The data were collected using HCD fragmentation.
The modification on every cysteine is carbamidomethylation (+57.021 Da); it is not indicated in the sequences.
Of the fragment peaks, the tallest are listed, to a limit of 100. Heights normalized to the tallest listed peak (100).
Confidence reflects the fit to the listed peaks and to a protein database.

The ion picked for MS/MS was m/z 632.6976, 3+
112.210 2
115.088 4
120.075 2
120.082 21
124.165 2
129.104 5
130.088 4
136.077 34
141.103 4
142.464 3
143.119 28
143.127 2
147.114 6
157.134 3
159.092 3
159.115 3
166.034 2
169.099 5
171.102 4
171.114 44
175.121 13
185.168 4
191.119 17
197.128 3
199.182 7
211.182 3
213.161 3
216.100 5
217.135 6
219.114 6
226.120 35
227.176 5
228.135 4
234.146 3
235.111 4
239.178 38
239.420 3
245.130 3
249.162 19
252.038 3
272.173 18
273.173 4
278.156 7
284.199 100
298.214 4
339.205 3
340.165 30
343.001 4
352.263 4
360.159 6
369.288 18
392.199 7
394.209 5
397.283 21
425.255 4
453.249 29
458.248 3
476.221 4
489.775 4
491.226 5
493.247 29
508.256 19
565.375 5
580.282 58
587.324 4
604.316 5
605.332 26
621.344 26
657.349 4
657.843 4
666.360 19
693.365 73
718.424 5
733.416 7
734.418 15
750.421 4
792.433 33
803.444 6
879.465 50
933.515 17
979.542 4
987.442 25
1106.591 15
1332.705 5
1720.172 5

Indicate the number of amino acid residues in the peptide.
18 amino acid residues.

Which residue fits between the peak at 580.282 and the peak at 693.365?
The gap equals 113.083 and corresponds to leucine or isoleucine (L/I), which has a residue mass of 113.084.

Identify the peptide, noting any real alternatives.
1. VAILPAPQNLSVLSTNMK: confident, 99%

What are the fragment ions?
  284.199 b3
  693.365 y6
  580.282 y5
  879.465 y8
  171.114 b2
  226.120 int. PQ
  792.433 y7
  340.165 int. PQN
  453.249 int. PQNL
  493.247 y4
  143.119 a2
  621.344 int. PAPQNL
  397.283 b4
  666.360 y12²⁺
  508.256 int. PAPQN
  369.288 a4
  1106.591 y10
  278.156 y2
  392.199 y3
  199.182 int. IL-CO
  147.114 y1
  129.104 y1-H2O
  169.099 int. PA
  227.176 int. IL
  394.209 int. PAPQ
  565.375 b6
  216.100 int. TN
  298.214 int. AIL
  185.168 int. VL-CO
  476.221 y4-NH3
  657.349 y12-H2O²⁺
  141.103 int. PA-CO
  657.843 y12-NH3²⁺
  130.088 y1-NH3
  228.135 int. NL
  213.161 int. VL

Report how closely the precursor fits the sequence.
The calculated m/z equals 632.6923; accordingly, the error equals +8.4 ppm.